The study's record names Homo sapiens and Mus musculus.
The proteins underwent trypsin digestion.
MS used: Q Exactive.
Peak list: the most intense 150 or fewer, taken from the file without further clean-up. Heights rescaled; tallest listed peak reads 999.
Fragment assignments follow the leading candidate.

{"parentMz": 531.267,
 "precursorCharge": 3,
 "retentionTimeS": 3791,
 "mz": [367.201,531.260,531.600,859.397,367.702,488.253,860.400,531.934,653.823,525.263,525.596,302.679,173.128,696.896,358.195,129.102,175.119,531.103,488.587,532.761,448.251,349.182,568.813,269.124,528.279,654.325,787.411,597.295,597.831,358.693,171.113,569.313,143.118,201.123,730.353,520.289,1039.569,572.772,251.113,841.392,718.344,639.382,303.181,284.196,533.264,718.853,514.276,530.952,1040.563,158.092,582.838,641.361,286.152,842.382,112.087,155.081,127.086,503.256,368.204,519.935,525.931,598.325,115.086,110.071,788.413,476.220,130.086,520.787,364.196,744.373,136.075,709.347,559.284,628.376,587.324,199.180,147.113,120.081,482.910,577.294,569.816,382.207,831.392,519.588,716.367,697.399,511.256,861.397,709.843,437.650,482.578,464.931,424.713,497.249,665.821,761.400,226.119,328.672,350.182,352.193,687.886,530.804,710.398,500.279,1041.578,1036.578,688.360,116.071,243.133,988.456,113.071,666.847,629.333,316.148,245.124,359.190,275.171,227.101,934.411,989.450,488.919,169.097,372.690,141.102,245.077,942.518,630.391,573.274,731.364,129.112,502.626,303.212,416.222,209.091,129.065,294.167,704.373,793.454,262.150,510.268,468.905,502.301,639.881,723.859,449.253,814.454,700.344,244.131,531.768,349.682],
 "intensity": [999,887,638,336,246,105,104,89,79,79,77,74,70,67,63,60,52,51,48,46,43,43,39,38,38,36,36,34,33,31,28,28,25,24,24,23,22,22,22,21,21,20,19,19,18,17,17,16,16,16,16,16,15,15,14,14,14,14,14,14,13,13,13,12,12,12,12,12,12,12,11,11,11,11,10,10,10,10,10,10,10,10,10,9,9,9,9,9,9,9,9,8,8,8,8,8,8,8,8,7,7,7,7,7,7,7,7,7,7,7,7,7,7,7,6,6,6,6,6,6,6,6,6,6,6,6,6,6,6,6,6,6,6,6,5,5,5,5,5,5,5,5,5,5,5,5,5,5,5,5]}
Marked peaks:
- y(1), 175.119
- y(2), 262.150
- y(3), 349.182
- y(4), 448.251
- y(5)(2+), 302.679
- y(6)(2+), 367.201
- y(7)(2+), 424.713
- y(8)(2+), 476.220
- y(11)(2+), 653.823
- y(12)(3+), 488.253
- b(2), 286.152
- b(4), 528.279
- b(5), 641.361
- b(6), 744.373
- b(6)(2+), 372.690
- b(7), 859.397
- b(9)(2+), 572.772
- b(11)(2+), 665.821
- b(12)(2+), 709.347
- y(1)-NH3, 158.092
- y(2)-NH3, 245.124
- y(5)-NH3, 587.324
- y(5)-NH3(2+), 294.167
- y(6)-NH3, 716.367
- y(6)-H2O(2+), 358.195
- y(7)-NH3, 831.392
- y(8)-NH3, 934.411
- b(2)-NH3, 269.124
- b(3)-NH3, 382.207
- b(4)-H2O, 510.268
- b(4)-NH3, 511.256
- b(7)-H2O, 841.392
- a(4), 500.279
- precursor-H2O(3+), 525.263
- int LE, 243.133
- int DE, 245.077
- R-NH3 immonium, 112.087
- R immonium, 129.112
- y(5)(2+) isotope, 303.181
- y(3) isotope, 350.182
- y(6)(2+) isotope, 367.702
- y(6)(2+) 2nd isotope, 368.204
- y(4) isotope, 449.253
- y(12)(3+) isotope, 488.587
- y(12)(3+) 2nd isotope, 488.919
- precursor-H2O(3+) isotope, 525.596
- precursor-H2O(3+) 2nd isotope, 525.931
- b(9)(2+) isotope, 573.274
- y(11)(2+) isotope, 654.325
- b(12)(2+) isotope, 709.843
- b(7) isotope, 860.400
- b(7) 2nd isotope, 861.397
Call: ERLELCDERVSSR [99%]
Calculated monoisotopic mass: 1590.7784 Da; Share of listed intensity explained: 48%; Backbone bonds with an ion: 11 of 12; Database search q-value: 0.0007; Source protein: Cytochrome b-c1 complex subunit 6, mitochondrial (UQCRH, P07919); Organism: Homo sapiens; Measured neutral mass: 1590.779 Da; Order not fixed by the main ion series: L3-E4